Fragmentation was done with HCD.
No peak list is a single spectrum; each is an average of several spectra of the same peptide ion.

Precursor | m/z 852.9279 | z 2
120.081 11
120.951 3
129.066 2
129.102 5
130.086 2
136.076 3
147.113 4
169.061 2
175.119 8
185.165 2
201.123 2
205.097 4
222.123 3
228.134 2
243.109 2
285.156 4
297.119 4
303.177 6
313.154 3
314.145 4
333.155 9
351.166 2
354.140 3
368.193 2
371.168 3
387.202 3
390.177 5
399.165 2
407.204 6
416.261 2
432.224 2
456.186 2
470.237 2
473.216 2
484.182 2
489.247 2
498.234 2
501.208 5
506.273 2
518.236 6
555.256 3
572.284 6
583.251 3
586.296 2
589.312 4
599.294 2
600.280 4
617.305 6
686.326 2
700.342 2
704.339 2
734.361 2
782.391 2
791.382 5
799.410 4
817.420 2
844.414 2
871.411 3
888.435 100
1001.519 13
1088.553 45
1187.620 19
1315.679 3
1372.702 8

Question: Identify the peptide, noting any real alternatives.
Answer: FGQGQVSLPGGC[Carbamidomethyl]TIGAR
P(correct): 99%
Could also be: none

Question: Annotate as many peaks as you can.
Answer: {"F immonium": 120.08, "int GA": 129.07, "y1+": 175.12, "int SL": 201.12, "b2+": 205.10, "int QV": 228.13, "int GQG": 243.11, "int GQV": 285.16, "y3+": 303.18, "int QGQ": 314.15, "b3+": 333.16, "int GQGQ": 371.17, "b4+": 390.18, "y4+": 416.26, "b5-NH3+": 501.21, "b5+": 518.24, "a6+": 589.31, "b6-H2O+": 599.29, "b6-NH3+": 600.28, "b6+": 617.31, "b7-H2O+": 686.33, "b7+": 704.34, "y7+": 734.36, "y8+": 791.38, "b8-H2O+": 799.41, "b8+": 817.42, "precursor-NH3++": 844.41, "y9-NH3+": 871.41, "y9+": 888.44, "y10+": 1001.52, "y11+": 1088.55, "y12+": 1187.62, "y13+": 1315.68, "y14+": 1372.70}

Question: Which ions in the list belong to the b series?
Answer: b2, b3, b4, b5, b6, b7 and b8.